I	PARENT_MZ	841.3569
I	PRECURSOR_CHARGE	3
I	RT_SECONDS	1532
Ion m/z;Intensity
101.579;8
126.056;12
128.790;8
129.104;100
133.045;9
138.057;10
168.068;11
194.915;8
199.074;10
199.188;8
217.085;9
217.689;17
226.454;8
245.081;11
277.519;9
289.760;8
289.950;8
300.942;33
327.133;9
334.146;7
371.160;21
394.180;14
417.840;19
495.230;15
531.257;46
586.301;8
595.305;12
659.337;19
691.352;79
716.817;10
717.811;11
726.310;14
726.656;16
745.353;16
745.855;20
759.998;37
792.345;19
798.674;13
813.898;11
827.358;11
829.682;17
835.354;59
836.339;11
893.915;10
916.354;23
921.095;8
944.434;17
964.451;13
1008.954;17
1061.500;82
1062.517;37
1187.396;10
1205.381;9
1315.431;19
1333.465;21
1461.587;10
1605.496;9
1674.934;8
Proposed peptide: EDTC[Carbamidomethyl]ETC[Carbamidomethyl]HGN[Deamidated]GAKPGTDPVTC[Carbamidomethyl]SK
Est. probability: 0.98
Modified residues: carbamidomethylation on C4, carbamidomethylation on C7, deamidation on N10 and carbamidomethylation on C21
Calculated mass: 2521.0156 Da
Precursor error: +13.2 ppm
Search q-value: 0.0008
Source protein: Chaperone protein DnaJ (dnaJ, A0AAW9K179)
Measured neutral mass: 2521.049 Da
Residues the ladder does not order: E1-D2, T3-C4, G9-N10, G11-A12, G15-D17, P18-V19, C21-K23
Assignments: 394.18 (y3), 495.23 (y4), 691.35 (y6), 964.45 (y9), 1061.50 (y10), 531.26 (y10(2+)), 595.31 (y11(2+)), 659.34 (y13(2+)), 745.35 (y15(2+)), 813.90 (y16(2+)), 893.92 (y17(2+)), 944.43 (y18(2+)), 1008.95 (y19(2+)), 760.00 (y21(3+)), 245.08 (b2), 1333.47 (b12), 916.35 (b17(2+)), 129.10 (y1-H2O), 586.30 (y11-H2O(2+)), 1187.40 (b10-H2O), 1315.43 (b12-H2O), 217.09 (a2), 835.35 (p-H2O(3+)), 371.16 (internal PGTD), 133.05 (immonium C(cam)), 745.86 (y15(2+) M+1)

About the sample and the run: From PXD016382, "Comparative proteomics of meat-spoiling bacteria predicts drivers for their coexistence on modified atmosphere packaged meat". Experimental condition: material: bacterial cells; medium: meat simulation medium; time: exponential growth phase. The protease used was trypsin. Run on Q Exactive HF-X, fragmented with HCD.